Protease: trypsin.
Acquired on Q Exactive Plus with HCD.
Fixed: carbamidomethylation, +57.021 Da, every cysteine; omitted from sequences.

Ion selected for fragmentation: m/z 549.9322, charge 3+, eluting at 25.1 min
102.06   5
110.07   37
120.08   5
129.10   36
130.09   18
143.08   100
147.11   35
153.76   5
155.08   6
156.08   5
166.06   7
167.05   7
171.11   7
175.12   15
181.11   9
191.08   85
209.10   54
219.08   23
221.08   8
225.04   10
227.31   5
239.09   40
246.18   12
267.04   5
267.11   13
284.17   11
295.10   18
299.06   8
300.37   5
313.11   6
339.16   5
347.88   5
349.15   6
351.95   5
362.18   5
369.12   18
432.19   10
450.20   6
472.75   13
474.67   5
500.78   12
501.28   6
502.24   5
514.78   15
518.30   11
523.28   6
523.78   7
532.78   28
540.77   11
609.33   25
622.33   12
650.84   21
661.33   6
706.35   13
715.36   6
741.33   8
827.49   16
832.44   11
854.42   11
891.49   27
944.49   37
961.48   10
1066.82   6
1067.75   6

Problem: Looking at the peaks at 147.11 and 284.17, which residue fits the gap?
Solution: They sit 137.06 apart, and that matches histidine (H) (residue mass 137.06).

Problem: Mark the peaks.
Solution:
ion	m/z
y1 +K	147.11
y2 +H	284.17
y5 +PVE	609.33
y8 +PTH	944.49
y8++	472.75
y9++ +T	523.28
y11++ +PT	622.33
y12++ +G	650.84
y13++ +E	715.36
b2 +SM	219.08
y1-H2O	129.10
y1-NH3	130.09
y13-H2O++	706.35
a2	191.08
int PTHPVE	661.33
imm E	102.06
imm H	110.07
y9++ M+1	523.78

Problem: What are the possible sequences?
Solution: SMEGPTTPTHPVEHK
Match probability: 99%

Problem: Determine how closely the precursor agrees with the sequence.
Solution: A theoretical m/z of 549.9314 puts the error at +1.5 ppm.